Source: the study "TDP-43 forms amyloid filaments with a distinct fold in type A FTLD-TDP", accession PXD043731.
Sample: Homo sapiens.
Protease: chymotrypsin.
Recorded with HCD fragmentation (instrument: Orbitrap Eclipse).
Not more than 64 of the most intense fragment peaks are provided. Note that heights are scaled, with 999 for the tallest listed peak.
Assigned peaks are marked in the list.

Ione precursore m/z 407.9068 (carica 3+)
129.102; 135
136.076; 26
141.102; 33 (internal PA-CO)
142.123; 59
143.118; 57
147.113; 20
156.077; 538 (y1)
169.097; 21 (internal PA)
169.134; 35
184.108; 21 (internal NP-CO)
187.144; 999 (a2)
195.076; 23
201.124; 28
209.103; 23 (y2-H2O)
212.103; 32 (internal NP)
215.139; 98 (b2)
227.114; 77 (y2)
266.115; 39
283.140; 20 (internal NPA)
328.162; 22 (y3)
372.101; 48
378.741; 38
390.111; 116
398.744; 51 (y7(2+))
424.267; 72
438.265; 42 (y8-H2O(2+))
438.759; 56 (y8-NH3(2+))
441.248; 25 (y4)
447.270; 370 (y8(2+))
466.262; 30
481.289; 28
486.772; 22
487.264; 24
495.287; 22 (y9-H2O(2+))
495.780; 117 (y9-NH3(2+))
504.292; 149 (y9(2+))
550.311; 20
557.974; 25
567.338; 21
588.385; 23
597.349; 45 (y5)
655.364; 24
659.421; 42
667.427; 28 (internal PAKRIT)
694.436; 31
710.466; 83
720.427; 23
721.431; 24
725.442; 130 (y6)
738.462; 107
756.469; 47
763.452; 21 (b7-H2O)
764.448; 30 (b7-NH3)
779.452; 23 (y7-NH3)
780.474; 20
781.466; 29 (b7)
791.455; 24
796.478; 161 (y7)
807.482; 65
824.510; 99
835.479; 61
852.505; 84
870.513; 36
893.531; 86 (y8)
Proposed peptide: TINPAKRITAH - 99%
Mods: none | Chemical formula: C53H92N18O15 | Species: Homo sapiens | Neutral mass: 1220.699 Da | Termini: one end was not made by the enzyme | Residues whose order the peaks leave open: T1-I2